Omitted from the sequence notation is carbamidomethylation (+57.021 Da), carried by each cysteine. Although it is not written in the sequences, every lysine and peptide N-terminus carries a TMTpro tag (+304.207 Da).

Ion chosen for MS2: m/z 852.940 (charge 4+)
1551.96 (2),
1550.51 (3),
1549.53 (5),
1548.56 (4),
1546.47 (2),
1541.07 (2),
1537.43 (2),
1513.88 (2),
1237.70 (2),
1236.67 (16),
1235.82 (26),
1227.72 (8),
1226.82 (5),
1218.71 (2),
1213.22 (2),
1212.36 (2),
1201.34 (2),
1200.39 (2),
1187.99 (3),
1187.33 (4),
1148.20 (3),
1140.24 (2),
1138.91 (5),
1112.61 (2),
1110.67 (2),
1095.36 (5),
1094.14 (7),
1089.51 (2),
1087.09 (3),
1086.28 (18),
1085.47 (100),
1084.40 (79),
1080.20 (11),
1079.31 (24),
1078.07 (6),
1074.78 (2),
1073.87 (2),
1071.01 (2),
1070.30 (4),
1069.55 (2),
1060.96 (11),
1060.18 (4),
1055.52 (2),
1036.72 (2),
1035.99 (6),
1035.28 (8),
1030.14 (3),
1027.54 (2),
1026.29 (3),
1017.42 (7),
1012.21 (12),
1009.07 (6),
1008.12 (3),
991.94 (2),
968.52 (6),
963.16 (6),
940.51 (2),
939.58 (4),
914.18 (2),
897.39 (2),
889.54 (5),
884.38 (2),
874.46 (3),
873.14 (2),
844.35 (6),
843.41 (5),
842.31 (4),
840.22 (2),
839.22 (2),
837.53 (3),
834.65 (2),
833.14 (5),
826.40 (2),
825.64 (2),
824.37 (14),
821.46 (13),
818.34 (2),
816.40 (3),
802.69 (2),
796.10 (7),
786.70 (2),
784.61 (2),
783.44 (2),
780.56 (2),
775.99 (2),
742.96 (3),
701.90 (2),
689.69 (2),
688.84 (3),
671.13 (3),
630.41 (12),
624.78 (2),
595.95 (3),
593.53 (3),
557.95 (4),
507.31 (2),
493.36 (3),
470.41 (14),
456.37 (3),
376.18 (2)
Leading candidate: AMKPPGGESSNLFGSPEEATPSSRPNR
Confidence in the match: almost certain, 99%
Elemental formula: C133[13C]14H236N38[15N]4O48S
Calculated monoisotopic mass: 3407.7389 Da
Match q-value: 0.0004
From protein: Jupiter microtubule associated homolog 2 (JPT2, Q9H910)
Interpreted peaks:
| m/z | ion |
|---|---|
| 376.18 | b1 |
| 470.41 | b3 2+ |
| 742.96 | y14 2+ |
| 816.40 | y15 2+ |
| 824.37 | y24 3+ |
| 889.54 | b12 2+ |
| 939.58 | b3 |
| 940.51 | b3 iso1 |
| 963.16 | b13 2+ |
| 1012.21 | y26 3+ |
| 1036.72 | b4 |
| 1079.31 | b26 3+ |
| 1148.20 | b17 2+ |
| 1187.33 | y23 2+ |
| 1235.82 | y24 2+ |

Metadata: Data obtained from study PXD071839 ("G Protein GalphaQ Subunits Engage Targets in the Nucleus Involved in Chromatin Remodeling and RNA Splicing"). The biological source of the sample is Homo sapiens. Conditions of this sample: strain: HEK293A; material: cells; extract: streptavidin pulldown of biotinylated proteins; multiplexed conditions: Galphaq(Q209L)-TurboID, Galphaq(wild type)-TurboID, TurboID-CaaX control. Enzyme used for proteolysis: trypsin. Measured on Orbitrap Fusion (CID). MS2 resolution: low (0.5 m/z tolerance).